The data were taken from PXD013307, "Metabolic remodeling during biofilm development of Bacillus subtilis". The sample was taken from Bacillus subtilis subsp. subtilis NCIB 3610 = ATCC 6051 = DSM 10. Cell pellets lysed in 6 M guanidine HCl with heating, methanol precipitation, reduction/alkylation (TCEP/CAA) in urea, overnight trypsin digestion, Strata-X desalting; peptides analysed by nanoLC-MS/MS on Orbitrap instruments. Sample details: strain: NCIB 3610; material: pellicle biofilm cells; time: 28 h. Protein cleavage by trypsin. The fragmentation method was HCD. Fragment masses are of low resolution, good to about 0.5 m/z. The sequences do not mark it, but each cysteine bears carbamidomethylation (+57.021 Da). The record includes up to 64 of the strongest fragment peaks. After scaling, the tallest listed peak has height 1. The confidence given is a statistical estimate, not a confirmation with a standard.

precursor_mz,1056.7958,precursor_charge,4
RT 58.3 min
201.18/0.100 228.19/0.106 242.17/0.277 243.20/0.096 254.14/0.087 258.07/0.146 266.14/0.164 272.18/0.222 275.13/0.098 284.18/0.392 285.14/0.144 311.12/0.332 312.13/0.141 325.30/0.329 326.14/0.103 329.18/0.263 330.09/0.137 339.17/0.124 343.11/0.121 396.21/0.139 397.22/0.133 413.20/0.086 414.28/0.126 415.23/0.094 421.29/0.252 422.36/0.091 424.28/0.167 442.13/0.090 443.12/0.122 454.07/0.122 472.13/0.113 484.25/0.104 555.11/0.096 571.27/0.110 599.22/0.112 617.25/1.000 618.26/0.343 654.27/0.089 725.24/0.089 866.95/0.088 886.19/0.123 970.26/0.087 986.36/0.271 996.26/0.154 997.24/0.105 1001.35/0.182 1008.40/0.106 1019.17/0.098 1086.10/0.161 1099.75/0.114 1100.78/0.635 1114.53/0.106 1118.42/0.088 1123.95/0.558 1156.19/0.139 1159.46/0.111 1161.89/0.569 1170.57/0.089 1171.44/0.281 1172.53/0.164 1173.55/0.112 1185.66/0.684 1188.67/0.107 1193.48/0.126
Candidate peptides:
1. AAVSLETALNSIVHFSEAGKPIQEGGPVHIYFEDPVHHK, probability 0.90
Mods: none | Calculated mass: 4223.1440 Da | Precursor error: +2.4 ppm | Bonds covered: 10 of 38 | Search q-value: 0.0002 | Species: Bacillus subtilis | Neutral mass: 4223.154 Da
Fragment ions: b3 at 242.17; y2-H2O at 266.14; y2 at 284.18; b4-H2O at 311.12; b4 at 329.18; a5 at 414.28; y3 at 421.29; y3 13C at 422.36; b5-H2O at 424.28; b6 at 571.27; y5 at 617.25; y5 13C at 618.26; y8 at 1008.40; y30 3+ at 1123.95; b12 at 1170.57; y9 at 1171.44; y9 13C at 1172.53